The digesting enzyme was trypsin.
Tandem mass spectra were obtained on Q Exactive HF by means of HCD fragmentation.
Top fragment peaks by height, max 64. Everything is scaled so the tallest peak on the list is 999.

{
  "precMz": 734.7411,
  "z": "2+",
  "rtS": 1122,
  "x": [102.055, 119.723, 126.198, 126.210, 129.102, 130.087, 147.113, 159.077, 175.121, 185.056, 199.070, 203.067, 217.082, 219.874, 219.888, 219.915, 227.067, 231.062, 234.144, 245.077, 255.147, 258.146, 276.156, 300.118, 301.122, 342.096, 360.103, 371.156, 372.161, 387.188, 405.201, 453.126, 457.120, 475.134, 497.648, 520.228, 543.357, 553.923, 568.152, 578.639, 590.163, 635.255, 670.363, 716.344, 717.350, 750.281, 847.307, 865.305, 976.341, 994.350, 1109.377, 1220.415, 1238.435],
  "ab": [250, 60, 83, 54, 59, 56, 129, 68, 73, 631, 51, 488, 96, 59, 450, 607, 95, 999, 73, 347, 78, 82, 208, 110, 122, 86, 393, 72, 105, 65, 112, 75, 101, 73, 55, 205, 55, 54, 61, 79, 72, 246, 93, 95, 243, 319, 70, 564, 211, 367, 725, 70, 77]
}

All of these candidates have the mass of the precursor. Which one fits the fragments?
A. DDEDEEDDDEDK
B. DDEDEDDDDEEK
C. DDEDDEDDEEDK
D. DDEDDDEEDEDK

B. Matching the b and y ions to the spectrum gives 8 for A, 13 for B, 11 for C and 9 for D.

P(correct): 99%
Ion assignments:
231.062	b2+
1109.377	y9+
865.305	y7+
203.067	a2+
360.103	b3+
994.350	y8+
245.077	internal DE
750.281	y6+
102.055	immonium E
635.255	y5+
976.341	y8-H2O+
276.156	y2+
520.228	y4+
147.113	y1+
405.201	y3+
457.120	b4-H2O+
217.082	internal DE-CO
227.067	internal DE-H2O
342.096	b3-H2O+
258.146	y2-H2O+
1238.435	y10+
475.134	b4+
1220.415	y10-H2O+
847.307	y7-H2O+
387.188	y3-H2O+
129.102	y1-H2O+
130.087	y1-NH3+